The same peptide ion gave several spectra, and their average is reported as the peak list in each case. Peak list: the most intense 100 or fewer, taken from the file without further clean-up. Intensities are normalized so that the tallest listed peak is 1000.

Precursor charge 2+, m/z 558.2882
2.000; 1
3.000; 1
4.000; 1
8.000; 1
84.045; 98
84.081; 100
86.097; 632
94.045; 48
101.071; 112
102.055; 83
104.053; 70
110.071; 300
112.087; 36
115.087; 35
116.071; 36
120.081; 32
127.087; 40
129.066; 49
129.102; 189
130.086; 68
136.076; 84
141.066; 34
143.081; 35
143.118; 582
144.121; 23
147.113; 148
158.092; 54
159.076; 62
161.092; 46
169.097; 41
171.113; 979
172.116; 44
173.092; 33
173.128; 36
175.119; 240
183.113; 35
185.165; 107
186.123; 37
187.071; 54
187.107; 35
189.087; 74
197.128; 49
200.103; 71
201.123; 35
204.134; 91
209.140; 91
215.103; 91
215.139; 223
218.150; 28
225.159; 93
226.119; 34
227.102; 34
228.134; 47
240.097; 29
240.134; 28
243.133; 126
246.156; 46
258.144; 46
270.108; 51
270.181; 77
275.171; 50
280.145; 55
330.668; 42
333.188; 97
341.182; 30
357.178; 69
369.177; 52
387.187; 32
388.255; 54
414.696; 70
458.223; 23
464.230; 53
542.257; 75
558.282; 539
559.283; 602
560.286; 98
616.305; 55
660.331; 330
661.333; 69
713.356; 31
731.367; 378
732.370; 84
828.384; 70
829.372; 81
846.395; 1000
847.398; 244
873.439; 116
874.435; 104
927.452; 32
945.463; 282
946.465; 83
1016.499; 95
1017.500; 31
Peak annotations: [(175.119, "y1 +R"), (246.156, "y2 +A"), (333.188, "y3 +S"), (280.145, "y5++ +PE"), (660.331, "y6 +T"), (330.668, "y6++"), (731.367, "y7 +A"), (846.395, "y8 +N(deam)"), (945.463, "y9 +V"), (1016.499, "y10 +A"), (171.113, "b2 +VA"), (270.181, "b3 +V"), (158.092, "y1-NH3"), (542.257, "y5-NH3"), (713.356, "y7-H2O"), (357.178, "y7-H2O++"), (828.384, "y8-H2O"), (829.372, "y8-NH3"), (414.696, "y8-H2O++"), (927.452, "y9-H2O"), (464.230, "y9-H2O++"), (143.118, "a2"), (558.282, "prec++"), (141.066, "int. SA-H2O"), (159.076, "int. SA"), (173.092, "int. AT"), (187.071, "int. N(deam)A"), (187.107, "int. VN(deam)-CO"), (215.103, "int. VN(deam)"), (227.102, "int. PE"), (387.187, "int. VN(deam)AT"), (84.045, "Imm-E-H2O"), (102.055, "Imm-E"), (112.087, "Imm-R-NH3"), (144.121, "a2 13C"), (172.116, "b2 13C"), (661.333, "y6 13C"), (732.370, "y7 13C"), (847.398, "y8 13C"), (946.465, "y9 13C"), (1017.500, "y10 13C")]
ID: VAVN(deam)ATPESAR (almost certain)
Mods: deamidation on N4; Formula: C46H78N14O18; Explained intensity: 58%; Bond coverage: 9 of 10; Protein match: Deoxyribose-phosphate aldolase (deoC, P0A6L0)

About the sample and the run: Sample from Escherichia coli. Peptide fragmentation: HCD.